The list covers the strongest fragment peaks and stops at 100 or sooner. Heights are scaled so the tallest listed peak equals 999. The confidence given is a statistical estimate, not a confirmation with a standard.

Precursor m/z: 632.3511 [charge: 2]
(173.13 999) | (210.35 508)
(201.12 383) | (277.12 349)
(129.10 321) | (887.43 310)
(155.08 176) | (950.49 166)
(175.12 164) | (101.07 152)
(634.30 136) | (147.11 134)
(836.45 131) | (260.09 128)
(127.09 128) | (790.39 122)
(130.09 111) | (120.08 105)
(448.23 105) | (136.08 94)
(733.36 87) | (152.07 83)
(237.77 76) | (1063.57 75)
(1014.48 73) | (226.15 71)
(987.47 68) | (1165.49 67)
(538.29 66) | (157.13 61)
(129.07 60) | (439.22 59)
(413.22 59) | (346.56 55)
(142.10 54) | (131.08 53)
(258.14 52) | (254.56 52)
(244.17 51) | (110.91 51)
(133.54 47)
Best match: TVINGQIVYEK
P(correct): 99%
PTMs: none | Calculated mass: 1262.6871 Da | Error: +0.5 ppm | Share of listed intensity explained: 46% | Bond coverage: 6 of 10 | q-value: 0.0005 | From protein: Putative amidohydrolase YtcJ (ytcJ, O34355) | Position in protein: 518-528 | Species: Bacillus subtilis | Measured neutral mass: 1262.688 Da
Labelled peaks:
173.13 a2
201.12 b2
129.10 y1-H2O
950.49 y8
101.07 imm Q
147.11 y1
836.45 y7
130.09 y1-NH3
136.08 imm Y
1063.57 y9
538.29 y4
439.22 y3
413.22 int INGQ
258.14 y2-H2O

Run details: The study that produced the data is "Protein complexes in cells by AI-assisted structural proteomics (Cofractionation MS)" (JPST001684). Sampled organism(s): Bacillus subtilis subsp. subtilis str. 168. Proteins were cut into peptides with trypsin. Data acquired on Q Exactive.